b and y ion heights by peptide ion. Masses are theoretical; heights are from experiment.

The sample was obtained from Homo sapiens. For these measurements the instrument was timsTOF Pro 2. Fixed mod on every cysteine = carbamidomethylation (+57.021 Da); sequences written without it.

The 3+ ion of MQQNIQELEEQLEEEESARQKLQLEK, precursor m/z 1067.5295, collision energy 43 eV
260.106 55 b2+
388.165 34 b3+
502.208 66 b4+
517.298 23 y4+
600.857 44 y10++
615.292 63 b5+
743.350 55 b6+
858.942 60 y14++
979.513 100 y16++
1108.556 66 y18++
1229.619 12 y20++
1293.648 34 y21++
1342.645 49 b22++
1350.190 15 y22++
1407.212 13 y23++
1471.241 49 y24++

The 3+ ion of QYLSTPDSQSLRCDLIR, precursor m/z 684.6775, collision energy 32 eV
516.785 37 y8++
624.330 42 y10++
681.843 26 y11++
730.370 55 y12++
780.894 28 y13++
805.373 13 b7+
824.410 28 y14++
880.952 47 y15++
939.457 100 b16++
962.483 58 y16++

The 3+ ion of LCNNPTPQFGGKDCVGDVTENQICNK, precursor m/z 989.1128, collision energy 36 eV
261.156 98 y2+
421.186 48 y3+
502.208 88 b4+
639.293 28 y11++
688.827 57 y12++
700.308 57 b6+
715.330 37 b13++
776.372 14 y6+
844.880 12 b15++
930.904 49 b17++
980.438 100 b18++
1006.462 30 y8+
1020.959 62 y18++
1030.962 77 b19++
1072.488 25 b9+
1105.531 14 y9+
1133.515 25 y20++
1216.534 56 b22++
1220.558 12 y10+
1232.565 42 y22++
1273.076 64 b23++
1277.579 28 y11+
1289.587 31 y23++
1346.608 14 y24++
1410.113 14 b25++
1426.623 88 y25++

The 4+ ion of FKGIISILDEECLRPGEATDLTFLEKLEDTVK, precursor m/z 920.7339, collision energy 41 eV
276.171 70 b2+
333.192 88 b3+
347.229 14 y3+
416.742 64 y7++
446.276 49 b4+
481.264 100 y8++
537.806 53 y9++
559.360 16 b5+
591.298 14 y5+
611.340 84 y10++
646.392 35 b6+
661.864 66 y11++
704.383 47 y6+
759.476 39 b7+
832.477 81 y7+
961.520 30 y8+
1065.549 77 b19++
1074.604 50 y9+
1116.630 34 b10+
1245.672 14 b11+
1282.649 81 y22++
1303.662 14 b23++
1404.684 34 y24++
1405.703 31 b12+
1461.226 15 y25++
1518.787 73 b13+
1545.315 16 b27++
1561.284 28 y27++
1609.836 47 b28++

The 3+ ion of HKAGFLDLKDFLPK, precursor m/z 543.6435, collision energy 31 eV
244.166 44 y2+
266.161 42 b2+
488.279 44 y8++
504.318 47 y4+
505.793 53 b9++
541.288 18 b5+
563.306 100 b10++
619.345 35 y5+
636.840 56 b11++
654.372 61 b6+
682.385 69 y12++
747.440 18 y6+
769.399 18 b7+
860.524 35 y7+
882.483 44 b8+
975.551 40 y8+

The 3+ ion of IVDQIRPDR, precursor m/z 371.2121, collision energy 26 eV
272.154 17 y4++
290.146 25 y2+
387.199 100 y3+
392.725 62 y6++
450.238 32 y7++
499.773 31 y8++

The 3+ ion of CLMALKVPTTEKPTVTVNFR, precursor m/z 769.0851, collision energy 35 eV
274.122 9 b2+
405.162 55 b3+
457.254 100 b8++
467.261 78 y8++
476.200 52 b4+
531.309 10 y9++
535.299 71 y4+
595.830 24 y10++
636.346 22 y5+
735.415 37 y6+
745.404 21 y13++
794.938 20 y14++
816.447 9 b7+
836.462 36 y7+
858.986 26 y15++
933.515 69 y8+
935.512 22 b17++
951.046 22 y17++
1016.567 61 y18++
1115.595 9 b10+
1372.733 9 b12+
1489.801 28 y13+

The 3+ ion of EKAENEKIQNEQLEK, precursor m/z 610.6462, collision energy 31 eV
258.145 69 b2+
389.239 64 y3+
471.748 69 b8++
501.267 29 y8++
517.298 83 y4+
572.267 74 b5+
646.341 41 y5+
686.857 33 y11++
751.378 96 y12++
760.384 93 y6+
786.897 100 y13++
829.405 16 b7+
888.442 60 y7+
1001.526 31 y8+
1070.548 14 b9+
1313.633 59 b11+